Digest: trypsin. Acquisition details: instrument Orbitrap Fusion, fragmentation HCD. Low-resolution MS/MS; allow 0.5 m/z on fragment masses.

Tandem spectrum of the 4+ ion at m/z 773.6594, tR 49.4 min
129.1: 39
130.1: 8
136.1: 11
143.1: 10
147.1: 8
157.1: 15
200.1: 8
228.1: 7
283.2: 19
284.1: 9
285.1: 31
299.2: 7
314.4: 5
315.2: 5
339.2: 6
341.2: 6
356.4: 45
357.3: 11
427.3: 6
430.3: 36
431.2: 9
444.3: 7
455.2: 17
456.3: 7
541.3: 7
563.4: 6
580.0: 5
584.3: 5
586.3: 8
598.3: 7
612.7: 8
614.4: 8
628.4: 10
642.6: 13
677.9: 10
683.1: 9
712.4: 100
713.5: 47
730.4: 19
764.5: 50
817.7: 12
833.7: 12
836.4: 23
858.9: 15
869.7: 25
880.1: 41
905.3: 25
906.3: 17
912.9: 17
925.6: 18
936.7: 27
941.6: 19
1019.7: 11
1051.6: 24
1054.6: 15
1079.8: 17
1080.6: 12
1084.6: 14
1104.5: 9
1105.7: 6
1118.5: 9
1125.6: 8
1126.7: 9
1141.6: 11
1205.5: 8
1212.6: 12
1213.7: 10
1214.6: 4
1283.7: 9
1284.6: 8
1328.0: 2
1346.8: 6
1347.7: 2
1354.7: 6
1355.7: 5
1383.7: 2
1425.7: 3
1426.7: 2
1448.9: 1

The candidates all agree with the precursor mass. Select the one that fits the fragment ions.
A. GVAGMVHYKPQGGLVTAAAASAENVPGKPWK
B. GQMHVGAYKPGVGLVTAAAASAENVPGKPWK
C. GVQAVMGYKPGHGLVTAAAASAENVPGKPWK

C
Matched b and y ions per candidate: 26 for A, 24 for B and 28 for C.

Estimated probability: 99%
Fragment assignments: 147.1 is y1, 430.3 is y3, 712.4 is y6, 925.6 is y8, 1054.6 is y9, 1125.6 is y10, 563.4 is y10^2+, 1212.6 is y11, 1283.7 is y12, 642.6 is y12^2+, 1354.7 is y13, 677.9 is y13^2+, 1425.7 is y14, 1079.8 is y22^2+, 836.4 is y25^3+, 880.1 is y26^3+, 912.9 is y27^3+, 936.7 is y28^3+, 157.1 is b2, 285.1 is b3, 143.1 is b3^2+, 356.4 is b4, 455.2 is b5, 228.1 is b5^2+, 586.3 is b6, 869.7 is b18^2+, 1019.7 is b22^2+, 315.2 is y2-H2O, 541.3 is y4-NH3, 339.2 is b4-NH3, 427.3 is a5, 129.1 is a2 or y1-H2O, 905.3 is b19^2+ or y18^2+, 136.1 is imm(Y), 357.3 is b4 iso1, 431.2 is y3 iso1, 713.5 is y6 iso1, 1213.7 is y11 iso1, 1284.6 is y12 iso1, 1355.7 is y13 iso1, 1426.7 is y14 iso1